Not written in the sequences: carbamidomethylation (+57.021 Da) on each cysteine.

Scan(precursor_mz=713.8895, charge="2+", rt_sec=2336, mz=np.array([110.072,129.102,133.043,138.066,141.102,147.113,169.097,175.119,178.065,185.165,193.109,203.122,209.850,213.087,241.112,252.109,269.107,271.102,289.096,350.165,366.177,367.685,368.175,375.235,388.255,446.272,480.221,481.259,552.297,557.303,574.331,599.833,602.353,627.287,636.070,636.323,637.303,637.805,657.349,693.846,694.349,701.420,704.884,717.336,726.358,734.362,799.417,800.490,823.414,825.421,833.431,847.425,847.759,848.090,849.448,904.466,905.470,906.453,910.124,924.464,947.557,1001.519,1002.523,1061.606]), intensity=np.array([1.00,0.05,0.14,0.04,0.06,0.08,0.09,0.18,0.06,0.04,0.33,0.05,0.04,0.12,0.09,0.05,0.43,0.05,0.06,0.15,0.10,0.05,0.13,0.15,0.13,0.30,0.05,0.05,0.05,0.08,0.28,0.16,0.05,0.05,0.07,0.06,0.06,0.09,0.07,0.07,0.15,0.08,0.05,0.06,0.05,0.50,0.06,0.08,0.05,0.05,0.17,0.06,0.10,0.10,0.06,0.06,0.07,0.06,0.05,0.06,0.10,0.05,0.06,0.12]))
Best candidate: IDHNFVVVN[Deamidated]AGLK
Conf.: confident, 98%
Modifications: deamidation on N9; Formula: C65H103N17O19; Calculated monoisotopic mass: 1425.7616 Da; Error: +2.0 ppm; Explained intensity: 31%; Cleavages seen: 9 of 12; Source protein: 30S ribosomal protein S1 (rpsA, Q0KDH6); Position in protein: 36-48; Observed mass: 1425.764 Da
What each peak is:
y1+	147.11
y4+	388.26
y6+	602.35
y7+	701.42
y8+	800.49
y9+	947.56
y10+	1061.61
y11++	599.83
y12++	657.35
b3+	366.18
b4+	480.22
b5+	627.29
b6+	726.36
b7+	825.42
y1-H2O+	129.10
prec-H2O++	704.88
immonium H	110.07

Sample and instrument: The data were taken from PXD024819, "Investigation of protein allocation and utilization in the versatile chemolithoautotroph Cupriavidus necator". Organism of origin: Cupriavidus necator H16. Recorded for this sample: strain: H16 (DSM 428); genome: GCA_000009285.2; material: whole cells; setting: chemostat steady state; medium: minimal medium, ammonium limitation (fructose carbon source); dilution rate: 0.20 per hour. The protease here was trypsin. Acquired on Q Exactive HF with HCD.